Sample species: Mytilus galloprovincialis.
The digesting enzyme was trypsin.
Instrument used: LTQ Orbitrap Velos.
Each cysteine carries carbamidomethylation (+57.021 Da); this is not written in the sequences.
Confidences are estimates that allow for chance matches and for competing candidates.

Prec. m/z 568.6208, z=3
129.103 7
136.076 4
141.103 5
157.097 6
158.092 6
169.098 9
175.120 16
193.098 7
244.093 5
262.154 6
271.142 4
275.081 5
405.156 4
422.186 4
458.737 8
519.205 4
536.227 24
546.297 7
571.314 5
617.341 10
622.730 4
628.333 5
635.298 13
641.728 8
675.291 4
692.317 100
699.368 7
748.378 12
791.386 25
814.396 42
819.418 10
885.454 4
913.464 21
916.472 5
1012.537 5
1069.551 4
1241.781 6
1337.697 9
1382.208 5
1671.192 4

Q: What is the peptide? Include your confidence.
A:
#1 KLEEAGADVVGVNCSR	99%

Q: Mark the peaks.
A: 129.103 = internal VG-CO | 157.097 = internal VG | 158.092 = y1-NH3 | 175.120 = y1 | 244.093 = internal GAD | 262.154 = y2 | 271.142 = internal GVN | 275.081 = internal NC | 405.156 = y3-NH3 | 422.186 = y3 | 519.205 = y4-NH3 | 536.227 = y4 | 571.314 = b5 | 628.333 = b6 | 635.298 = y5 | 675.291 = y6-NH3 | 692.317 = y6 | 699.368 = b7 | 791.386 = y7 | 814.396 = b8 | 913.464 = b9 | 1012.537 = b10 | 1069.551 = b11

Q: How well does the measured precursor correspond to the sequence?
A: Calculation gives m/z 568.6176, hence an error of +5.7 ppm.

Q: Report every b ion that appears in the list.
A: b5, b6, b7, b8, b9, b10 and b11.